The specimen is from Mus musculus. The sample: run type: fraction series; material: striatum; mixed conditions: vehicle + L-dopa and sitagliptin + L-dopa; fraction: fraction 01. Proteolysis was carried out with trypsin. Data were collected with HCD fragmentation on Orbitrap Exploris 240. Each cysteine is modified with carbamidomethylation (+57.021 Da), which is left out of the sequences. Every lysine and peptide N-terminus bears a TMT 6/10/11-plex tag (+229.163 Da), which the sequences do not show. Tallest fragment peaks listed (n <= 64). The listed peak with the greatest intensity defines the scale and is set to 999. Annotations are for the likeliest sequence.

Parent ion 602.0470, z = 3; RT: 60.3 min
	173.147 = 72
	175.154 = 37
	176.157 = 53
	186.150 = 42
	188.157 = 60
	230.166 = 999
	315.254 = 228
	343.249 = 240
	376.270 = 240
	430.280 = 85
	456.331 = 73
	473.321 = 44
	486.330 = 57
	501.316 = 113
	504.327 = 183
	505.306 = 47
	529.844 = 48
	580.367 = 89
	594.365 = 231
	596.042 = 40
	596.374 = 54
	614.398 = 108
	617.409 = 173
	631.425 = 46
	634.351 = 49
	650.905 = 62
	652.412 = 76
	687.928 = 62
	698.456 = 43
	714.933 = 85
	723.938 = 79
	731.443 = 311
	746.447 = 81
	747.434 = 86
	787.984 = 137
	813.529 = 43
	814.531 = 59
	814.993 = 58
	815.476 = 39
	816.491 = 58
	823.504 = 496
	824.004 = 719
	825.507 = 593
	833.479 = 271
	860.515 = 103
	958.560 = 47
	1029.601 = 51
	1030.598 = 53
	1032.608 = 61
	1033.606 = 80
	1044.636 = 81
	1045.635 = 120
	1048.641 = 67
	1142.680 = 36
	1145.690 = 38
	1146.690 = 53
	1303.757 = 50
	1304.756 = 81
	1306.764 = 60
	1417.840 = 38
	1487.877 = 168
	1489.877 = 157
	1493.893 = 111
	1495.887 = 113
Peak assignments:
y1 +K: 376.270
y2 +Q: 504.327
y3 +I: 617.409
y4 +E: 746.447
y5 +S: 833.479
y7^2 +LK: 652.412
y8^2 +A: 687.928
y9^2 +S: 731.443
b1 +I: 343.249
b2 +S: 430.280
b3 +A: 501.316
b4 +L: 614.398
b5^2 +K: 486.330
b6^2 +S: 529.844
b7^2 +E: 594.365
b8^2 +I: 650.905
b9^2 +Q: 714.933
y5-18: 815.476
a1: 315.254
a3: 473.321
precursor-18^3: 596.042
precursor-17^3: 596.374
tag ion: 230.166
Best match: ISALKSEIQK
Estimated probability: 99%
Formula: C73[13C]12H149N16[15N]3O22
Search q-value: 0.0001
Organism: Mus musculus
Residues the ladder does not order: none